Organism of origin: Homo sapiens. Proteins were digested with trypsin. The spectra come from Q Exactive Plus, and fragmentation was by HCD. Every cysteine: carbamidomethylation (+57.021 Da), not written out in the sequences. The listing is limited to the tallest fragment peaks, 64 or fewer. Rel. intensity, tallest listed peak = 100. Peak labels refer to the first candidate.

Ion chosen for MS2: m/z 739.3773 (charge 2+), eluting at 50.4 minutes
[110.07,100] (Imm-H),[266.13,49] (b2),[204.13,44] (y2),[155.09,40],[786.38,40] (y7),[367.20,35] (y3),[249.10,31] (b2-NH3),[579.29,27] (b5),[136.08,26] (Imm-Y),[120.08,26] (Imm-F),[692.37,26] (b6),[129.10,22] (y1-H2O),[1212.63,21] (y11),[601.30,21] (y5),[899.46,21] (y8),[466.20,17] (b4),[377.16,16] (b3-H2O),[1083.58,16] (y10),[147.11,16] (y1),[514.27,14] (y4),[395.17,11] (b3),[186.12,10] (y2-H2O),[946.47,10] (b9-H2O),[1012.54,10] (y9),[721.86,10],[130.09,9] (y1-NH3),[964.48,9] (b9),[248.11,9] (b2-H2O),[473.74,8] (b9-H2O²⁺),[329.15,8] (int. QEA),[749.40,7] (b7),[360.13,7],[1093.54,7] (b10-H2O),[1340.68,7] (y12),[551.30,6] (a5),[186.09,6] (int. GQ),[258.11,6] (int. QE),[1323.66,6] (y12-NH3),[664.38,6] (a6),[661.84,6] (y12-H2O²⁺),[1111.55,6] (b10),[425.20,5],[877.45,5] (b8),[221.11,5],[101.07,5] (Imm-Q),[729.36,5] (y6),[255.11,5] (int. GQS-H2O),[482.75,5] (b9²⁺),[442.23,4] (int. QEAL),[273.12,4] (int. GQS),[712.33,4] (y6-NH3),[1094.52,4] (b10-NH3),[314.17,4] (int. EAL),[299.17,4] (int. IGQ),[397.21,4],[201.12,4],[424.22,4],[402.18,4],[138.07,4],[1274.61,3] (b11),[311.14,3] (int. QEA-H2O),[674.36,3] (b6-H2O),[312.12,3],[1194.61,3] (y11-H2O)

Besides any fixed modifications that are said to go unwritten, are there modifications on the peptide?
No.

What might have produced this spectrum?
HQEALIGQSFYGK
Certainty: 99%

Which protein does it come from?
Protein DOP1B (DOP1B, Q9Y3R5), residues 1285 to 1297.

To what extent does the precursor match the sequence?
Using the theoretical m/z of 739.3753, one obtains an error of +2.7 ppm.

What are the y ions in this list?
y1, y2, y3, y4, y5, y6, y7, y8, y9, y10, y11 and y12.

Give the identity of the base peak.
m/z 110.07 is labelled Imm-H, which refers to the immonium ion of histidine.